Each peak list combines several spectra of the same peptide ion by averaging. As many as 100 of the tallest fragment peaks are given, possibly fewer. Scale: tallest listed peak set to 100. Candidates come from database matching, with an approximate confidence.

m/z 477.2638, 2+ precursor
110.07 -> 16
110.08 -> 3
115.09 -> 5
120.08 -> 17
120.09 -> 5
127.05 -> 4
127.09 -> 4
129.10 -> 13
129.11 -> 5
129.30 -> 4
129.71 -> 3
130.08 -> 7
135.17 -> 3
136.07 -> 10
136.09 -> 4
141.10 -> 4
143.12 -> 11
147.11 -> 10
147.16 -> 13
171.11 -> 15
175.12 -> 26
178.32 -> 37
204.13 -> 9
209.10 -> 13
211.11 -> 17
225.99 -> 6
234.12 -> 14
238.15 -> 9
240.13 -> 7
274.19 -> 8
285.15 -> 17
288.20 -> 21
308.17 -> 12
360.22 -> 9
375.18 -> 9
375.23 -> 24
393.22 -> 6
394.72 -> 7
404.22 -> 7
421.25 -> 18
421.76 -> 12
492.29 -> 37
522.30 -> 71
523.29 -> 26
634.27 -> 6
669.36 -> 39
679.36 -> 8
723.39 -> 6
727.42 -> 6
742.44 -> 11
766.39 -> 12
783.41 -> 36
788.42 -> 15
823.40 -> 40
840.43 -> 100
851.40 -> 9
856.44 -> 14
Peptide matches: {"LGNFFTVR": "99%"}
Modified residues: none
Formula: C45H68N12O11
Intensity explained: 50%
Stretches of unproven order: none
Peak annotations:
* 120.08 = imm(F)
* 129.11 = imm(R)
* 143.12 = a2
* 171.11 = b2
* 175.12 = y1
* 274.19 = y2
* 285.15 = b3
* 375.23 = y3
* 522.30 = y4
* 523.29 = y4 13C
* 669.36 = y5
* 783.41 = y6
* 823.40 = y7-NH3
* 840.43 = y7

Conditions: Sample from Escherichia coli. Fragmented by HCD.